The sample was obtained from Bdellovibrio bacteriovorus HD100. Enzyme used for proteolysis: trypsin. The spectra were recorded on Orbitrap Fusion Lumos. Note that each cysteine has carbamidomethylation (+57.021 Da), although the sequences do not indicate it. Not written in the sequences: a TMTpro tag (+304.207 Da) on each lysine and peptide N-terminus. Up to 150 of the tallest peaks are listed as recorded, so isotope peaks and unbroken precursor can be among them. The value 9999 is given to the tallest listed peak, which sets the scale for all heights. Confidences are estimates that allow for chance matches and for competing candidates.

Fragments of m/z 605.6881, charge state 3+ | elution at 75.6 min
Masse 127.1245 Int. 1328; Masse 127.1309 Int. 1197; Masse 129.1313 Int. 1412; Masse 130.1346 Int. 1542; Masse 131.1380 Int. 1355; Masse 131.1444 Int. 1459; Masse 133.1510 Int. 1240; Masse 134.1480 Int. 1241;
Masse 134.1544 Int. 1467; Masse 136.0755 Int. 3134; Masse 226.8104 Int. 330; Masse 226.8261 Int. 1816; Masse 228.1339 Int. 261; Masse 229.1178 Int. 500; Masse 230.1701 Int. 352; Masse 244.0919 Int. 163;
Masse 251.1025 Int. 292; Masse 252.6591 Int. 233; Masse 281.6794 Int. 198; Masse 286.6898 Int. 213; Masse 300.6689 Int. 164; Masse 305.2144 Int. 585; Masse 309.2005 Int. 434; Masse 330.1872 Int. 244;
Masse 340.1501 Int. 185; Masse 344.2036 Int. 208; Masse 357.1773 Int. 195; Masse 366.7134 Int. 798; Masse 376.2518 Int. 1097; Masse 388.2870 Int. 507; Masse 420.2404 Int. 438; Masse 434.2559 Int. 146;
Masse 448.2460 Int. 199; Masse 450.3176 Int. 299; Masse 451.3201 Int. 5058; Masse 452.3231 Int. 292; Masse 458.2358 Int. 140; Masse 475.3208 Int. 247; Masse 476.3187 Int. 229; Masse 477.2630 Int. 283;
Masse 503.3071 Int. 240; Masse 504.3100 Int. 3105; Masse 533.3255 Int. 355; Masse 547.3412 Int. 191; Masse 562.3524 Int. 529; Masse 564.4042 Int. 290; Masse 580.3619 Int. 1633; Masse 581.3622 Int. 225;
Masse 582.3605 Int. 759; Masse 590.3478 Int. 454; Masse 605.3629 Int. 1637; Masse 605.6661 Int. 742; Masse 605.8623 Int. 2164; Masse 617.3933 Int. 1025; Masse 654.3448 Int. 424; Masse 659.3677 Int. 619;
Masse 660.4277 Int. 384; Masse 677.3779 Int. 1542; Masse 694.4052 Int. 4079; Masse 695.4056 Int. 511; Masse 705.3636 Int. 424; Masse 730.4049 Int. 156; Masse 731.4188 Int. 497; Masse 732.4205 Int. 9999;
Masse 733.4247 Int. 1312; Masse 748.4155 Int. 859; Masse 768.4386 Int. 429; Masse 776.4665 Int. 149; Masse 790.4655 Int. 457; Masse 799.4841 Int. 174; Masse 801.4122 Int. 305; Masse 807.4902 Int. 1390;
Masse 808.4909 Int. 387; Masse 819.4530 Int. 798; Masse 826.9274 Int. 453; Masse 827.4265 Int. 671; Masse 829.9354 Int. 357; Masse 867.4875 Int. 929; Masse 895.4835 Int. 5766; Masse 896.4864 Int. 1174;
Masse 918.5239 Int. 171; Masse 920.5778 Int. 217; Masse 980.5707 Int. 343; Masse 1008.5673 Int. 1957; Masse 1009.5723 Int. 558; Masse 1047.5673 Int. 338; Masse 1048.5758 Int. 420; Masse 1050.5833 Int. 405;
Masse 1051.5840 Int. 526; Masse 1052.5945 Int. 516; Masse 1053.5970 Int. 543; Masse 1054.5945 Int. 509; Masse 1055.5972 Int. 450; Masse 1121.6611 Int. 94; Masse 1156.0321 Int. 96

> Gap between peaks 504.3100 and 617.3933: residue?
The observed gap, 113.0833, agrees with the residue mass of leucine or isoleucine (L/I), 113.0841.

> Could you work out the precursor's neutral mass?
Neutral mass = 3 × (m/z − 1.00728) = 1814.042 Da.

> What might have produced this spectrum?
AQLDYLINEK (99%)

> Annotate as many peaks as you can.
tag reporter at 127.1245, tag reporter at 127.1309, tag reporter at 129.1313, tag reporter at 130.1346, tag reporter at 131.1380, tag reporter at 131.1444, tag reporter at 133.1510, tag reporter at 134.1480, tag reporter at 134.1544, immonium Y at 136.0755, int(IN) at 228.1339, int(LD) at 229.1178, int(NE) at 244.0919, y2-H2O²⁺ at 281.6794, cleaved tag at 305.2144, int(QLD) at 357.1773, b1 at 376.2518, y1 at 451.3201, y1+i at 452.3231, b2 at 504.3100, y2-H2O at 562.3524, y2 at 580.3619, y2+i at 581.3622, b3 at 617.3933, y3-NH3 at 677.3779, y3 at 694.4052, y3+i at 695.4056, b4 at 732.4205, b4+i at 733.4247, y4-NH3 at 790.4655, y4 at 807.4902, y4+i at 808.4909, a5 at 867.4875, b5 at 895.4835, b5+i at 896.4864, y5 at 920.5778, a6 at 980.5707, b6 at 1008.5673, b6+i at 1009.5723, b7 at 1121.6611
Another precursor seems to contribute: DIATNVEWMK/3 at m/z 605.67, with b2 at 533.3255, y2 at 582.3605, y3 at 768.4386, b5 at 819.4530, b6 at 918.5239, b7 at 1047.5673